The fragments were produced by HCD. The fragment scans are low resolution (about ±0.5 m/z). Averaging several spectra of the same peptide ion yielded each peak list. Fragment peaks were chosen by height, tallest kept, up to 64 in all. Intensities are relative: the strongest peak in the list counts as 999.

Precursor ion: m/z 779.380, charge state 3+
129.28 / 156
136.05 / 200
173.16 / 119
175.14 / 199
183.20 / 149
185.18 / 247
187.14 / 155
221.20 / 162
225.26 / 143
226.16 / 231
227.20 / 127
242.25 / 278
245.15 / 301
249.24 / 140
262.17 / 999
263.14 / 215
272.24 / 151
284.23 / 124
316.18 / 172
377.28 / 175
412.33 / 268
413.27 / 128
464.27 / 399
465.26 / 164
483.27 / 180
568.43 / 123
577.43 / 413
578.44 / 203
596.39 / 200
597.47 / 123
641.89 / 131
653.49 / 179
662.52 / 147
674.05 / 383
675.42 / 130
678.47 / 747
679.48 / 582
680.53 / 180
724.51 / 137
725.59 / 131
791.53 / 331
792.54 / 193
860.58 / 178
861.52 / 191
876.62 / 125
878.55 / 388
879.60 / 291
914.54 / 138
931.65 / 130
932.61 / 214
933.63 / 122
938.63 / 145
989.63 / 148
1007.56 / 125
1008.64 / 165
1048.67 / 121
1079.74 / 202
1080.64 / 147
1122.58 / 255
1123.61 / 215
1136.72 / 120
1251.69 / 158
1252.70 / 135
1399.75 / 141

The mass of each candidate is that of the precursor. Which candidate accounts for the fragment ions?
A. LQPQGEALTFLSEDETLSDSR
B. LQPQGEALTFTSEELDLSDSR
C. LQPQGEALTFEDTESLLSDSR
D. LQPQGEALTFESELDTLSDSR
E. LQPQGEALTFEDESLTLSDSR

LQPQGEALTFEDESLTLSDSR, listed as E.

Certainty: secure
Annotated peaks: y1 175.14; b2 242.25; y2 262.17; y3 377.28; y4 464.27; y4 iso1 465.26; y5 577.43; y5 iso1 578.44; b6 653.49; y6 678.47; b7 724.51; y7 791.53; y7 iso1 792.54; y8-NH3 861.52; y8 878.55; b9 938.63; y9 1007.56; y10 1122.58; y10 iso1 1123.61; y11 1251.69; y11 iso1 1252.70